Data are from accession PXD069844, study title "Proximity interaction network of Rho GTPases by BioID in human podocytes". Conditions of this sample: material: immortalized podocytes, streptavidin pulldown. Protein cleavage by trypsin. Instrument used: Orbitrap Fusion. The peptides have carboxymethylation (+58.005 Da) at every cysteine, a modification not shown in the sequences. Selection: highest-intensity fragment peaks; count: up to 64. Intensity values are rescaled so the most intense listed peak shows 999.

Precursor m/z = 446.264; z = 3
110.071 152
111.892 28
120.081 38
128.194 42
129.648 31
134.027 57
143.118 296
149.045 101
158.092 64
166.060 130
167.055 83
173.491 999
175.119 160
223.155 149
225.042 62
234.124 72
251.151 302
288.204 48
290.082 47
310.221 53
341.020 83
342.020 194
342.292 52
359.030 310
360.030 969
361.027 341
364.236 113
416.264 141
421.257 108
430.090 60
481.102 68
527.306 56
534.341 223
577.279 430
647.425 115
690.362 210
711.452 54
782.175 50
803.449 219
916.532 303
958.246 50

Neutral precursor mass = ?
Result 1335.770 Da; calc: (m/z − 1.00728) × 3.

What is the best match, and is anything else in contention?
AVIHLLLCQLR, probability 0.99

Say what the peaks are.
175.119: y1
288.204: y2
416.264: y3
577.279: y4
690.362: y5
803.449: y6
916.532: y7
421.257: b4
534.341: b5
647.425: b6
158.092: y1-NH3
143.118: a2
364.236: int IHL
110.071: immonium H

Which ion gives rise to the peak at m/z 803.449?
The ion y6 gives the peak at m/z 803.449; it corresponds to the last 6 residues (LLCQLR), charge 1+.

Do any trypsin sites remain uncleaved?
Zero missed sites.

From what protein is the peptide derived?
DNA-directed RNA polymerase I subunit RPA1 (POLR1A, O95602), residues 115 to 125.